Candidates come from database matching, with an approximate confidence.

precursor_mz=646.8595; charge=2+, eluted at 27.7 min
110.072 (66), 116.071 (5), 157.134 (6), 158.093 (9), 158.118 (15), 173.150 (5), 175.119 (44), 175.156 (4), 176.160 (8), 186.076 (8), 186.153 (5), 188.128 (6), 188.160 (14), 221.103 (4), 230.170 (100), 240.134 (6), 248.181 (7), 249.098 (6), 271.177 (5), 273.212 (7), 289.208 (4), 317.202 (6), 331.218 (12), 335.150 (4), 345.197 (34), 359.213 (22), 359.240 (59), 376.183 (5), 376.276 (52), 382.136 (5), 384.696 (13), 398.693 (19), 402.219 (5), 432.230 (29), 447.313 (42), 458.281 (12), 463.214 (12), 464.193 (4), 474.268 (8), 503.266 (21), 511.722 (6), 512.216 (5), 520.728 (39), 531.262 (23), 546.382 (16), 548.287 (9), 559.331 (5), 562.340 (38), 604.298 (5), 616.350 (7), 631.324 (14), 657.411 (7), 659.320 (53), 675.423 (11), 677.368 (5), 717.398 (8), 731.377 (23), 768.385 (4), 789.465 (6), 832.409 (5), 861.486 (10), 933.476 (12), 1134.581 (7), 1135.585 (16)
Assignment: (+229.16)-SDALDGEK(+229.16)
Confidence in the match: 0.99
Alternative assignments: none close
Mods: a TMT 6/10/11-plex tag on the N-terminus and a TMT 6/10/11-plex tag on K8; Formula: C49[13C]8H95N11[15N]2O20; Error: +1.5 ppm; Explained intensity: 29%; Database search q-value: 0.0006
Matched peaks: tag ion 230.170 | a1 289.208 | b1 317.202 | y1 376.276 | b2 432.230 | b3 503.266 | y3 562.340 | b4 616.350 | y4 677.368 | b5 731.377 | y6 861.486

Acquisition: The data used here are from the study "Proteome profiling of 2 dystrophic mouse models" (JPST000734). Taxon: Mus musculus. Sample conditions: strain: C57BL/6 background; material: tibialis anterior muscle; health: mixed: healthy and Duchenne muscular dystrophy models; time: 80 weeks of age; multiplexed genotypes: wild type, mdx, mdx52 (3 mice each); fraction: IEF fraction 18. Enzyme: trypsin. Instrument and fragmentation method: Q Exactive, HCD.